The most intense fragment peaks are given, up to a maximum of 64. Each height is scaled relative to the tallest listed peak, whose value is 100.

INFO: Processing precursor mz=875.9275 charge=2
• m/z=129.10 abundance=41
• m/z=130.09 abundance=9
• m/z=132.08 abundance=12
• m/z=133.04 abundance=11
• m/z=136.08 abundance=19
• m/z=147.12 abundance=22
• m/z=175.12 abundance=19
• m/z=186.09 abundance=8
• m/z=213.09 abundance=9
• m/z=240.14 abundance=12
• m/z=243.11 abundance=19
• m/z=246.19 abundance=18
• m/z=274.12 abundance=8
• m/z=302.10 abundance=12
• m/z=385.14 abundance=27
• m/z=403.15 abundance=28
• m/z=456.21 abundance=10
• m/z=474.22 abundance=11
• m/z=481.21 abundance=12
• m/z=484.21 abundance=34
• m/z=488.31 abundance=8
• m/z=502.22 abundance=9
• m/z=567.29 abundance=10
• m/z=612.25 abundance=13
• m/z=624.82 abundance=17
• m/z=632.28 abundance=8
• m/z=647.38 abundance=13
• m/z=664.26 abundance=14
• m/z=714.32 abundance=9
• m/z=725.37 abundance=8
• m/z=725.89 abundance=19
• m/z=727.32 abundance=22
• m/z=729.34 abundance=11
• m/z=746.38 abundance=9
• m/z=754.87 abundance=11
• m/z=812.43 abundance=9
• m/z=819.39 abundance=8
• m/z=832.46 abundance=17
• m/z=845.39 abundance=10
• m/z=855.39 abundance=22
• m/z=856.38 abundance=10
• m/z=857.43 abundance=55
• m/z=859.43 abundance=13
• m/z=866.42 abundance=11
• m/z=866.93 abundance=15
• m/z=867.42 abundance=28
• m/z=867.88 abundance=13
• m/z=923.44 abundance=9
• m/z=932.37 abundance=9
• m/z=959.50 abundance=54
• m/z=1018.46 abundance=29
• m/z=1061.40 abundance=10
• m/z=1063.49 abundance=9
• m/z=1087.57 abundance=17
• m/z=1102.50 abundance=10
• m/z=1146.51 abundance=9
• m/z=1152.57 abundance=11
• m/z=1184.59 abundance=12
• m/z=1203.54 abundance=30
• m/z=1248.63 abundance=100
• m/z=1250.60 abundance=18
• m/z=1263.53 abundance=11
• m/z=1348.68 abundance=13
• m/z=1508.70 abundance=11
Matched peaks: 147.12 = y1+, 488.31 = y4+, 959.50 = y8+, 1087.57 = y9+, 1348.68 = y11+, 1508.70 = y12+, 754.87 = y12++, 243.11 = b2+, 664.26 = b5+, 1263.53 = b10+, 632.28 = b10++, 129.10 = y1-H2O+, 130.09 = y1-NH3+, 845.39 = y7-NH3+, 867.42 = precursor-NH3++, 133.04 = immonium C(cam)
Sequences that fit:
1. NQC(+57.02)NFKPQMDLEVK (confidence 0.90)
Mods: carbamidomethylation on C3 | Calculated monoisotopic mass: 1749.8178 Da | Error: +12.9 ppm | Share of listed intensity explained: 26% | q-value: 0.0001 | Measured neutral mass: 1749.840 Da | Order not shown by the fragments: N1-Q2, N4-F5, P7-D10, L11-V13

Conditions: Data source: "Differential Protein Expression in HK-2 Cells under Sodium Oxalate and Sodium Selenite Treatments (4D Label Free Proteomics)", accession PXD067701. The sample originates from Homo sapiens. Experimental condition: strain: HK-2; material: cells. Proteins were proteolysed with trypsin. Instrument and fragmentation method: Q Exactive, HCD.